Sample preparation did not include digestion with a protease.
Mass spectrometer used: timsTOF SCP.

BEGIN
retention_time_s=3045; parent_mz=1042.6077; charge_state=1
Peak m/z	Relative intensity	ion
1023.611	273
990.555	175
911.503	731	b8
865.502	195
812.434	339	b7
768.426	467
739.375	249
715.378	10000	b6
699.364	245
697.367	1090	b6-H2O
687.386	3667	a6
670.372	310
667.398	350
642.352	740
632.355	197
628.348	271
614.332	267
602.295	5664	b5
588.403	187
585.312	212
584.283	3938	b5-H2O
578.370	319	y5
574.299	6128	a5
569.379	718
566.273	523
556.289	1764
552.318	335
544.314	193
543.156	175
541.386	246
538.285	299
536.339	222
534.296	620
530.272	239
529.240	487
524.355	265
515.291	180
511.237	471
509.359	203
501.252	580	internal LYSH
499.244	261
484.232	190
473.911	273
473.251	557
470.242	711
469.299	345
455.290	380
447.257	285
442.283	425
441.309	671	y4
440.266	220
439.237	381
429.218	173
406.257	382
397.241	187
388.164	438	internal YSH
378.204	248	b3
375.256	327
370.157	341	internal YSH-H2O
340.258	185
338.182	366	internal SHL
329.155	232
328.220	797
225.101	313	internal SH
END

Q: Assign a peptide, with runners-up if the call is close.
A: TLYSHLPVI
Confidence in the match: 95%

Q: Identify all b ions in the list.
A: b3, b5, b6, b7 and b8.

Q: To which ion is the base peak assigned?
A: It is b6 at m/z 715.378: the first 6 residues (TLYSHL), charge 1+.